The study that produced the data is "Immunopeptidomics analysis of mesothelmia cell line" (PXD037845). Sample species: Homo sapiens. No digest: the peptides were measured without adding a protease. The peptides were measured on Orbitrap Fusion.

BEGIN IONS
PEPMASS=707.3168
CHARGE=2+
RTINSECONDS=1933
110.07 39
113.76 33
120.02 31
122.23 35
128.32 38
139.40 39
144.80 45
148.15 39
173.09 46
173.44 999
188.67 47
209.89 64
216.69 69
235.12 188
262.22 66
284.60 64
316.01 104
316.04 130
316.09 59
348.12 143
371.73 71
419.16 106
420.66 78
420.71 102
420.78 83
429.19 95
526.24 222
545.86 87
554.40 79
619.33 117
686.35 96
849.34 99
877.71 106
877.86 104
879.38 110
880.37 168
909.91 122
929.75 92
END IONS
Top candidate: AEM(+15.99)AVQQNPHSW
Assignment confidence: 0.90
Theoretical neutral mass: 1412.6143 Da; Error: +3.4 ppm; Share of listed intensity explained: 18%; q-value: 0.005; Organism: Homo sapiens; Neutral mass: 1412.619 Da; Order taken from the database: A1-M3, V5-N8, H10-W12
Annotation:
429.19 → y3+
526.24 → y4+
348.12 → b3+
419.16 → b4+
879.38 → y7-NH3+
173.09 → a2+
110.07 → imm H